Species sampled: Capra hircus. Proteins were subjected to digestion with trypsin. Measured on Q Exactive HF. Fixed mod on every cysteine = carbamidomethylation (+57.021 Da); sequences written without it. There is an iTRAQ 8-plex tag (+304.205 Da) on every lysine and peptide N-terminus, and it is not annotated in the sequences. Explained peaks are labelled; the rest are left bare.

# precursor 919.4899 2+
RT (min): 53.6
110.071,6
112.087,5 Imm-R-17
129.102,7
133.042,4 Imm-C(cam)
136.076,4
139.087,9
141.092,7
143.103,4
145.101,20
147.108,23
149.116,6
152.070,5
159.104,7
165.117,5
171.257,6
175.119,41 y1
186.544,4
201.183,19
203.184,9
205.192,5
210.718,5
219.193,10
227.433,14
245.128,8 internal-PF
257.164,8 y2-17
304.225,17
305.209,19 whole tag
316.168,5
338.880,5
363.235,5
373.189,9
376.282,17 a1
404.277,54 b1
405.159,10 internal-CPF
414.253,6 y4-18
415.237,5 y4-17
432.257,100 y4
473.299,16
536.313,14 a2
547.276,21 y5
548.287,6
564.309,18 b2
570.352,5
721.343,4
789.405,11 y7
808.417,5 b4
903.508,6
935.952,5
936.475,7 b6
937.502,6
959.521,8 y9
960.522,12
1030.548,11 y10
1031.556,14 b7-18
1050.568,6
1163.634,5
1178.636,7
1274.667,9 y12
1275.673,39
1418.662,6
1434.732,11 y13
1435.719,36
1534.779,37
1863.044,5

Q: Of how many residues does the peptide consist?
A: 14 residues in total.

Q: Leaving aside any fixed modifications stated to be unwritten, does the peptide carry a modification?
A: Yes; deamidation on N10.

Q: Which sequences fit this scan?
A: VCPFAGILEN(deam)GTVR
Est. probability: 0.99
Alternatives: -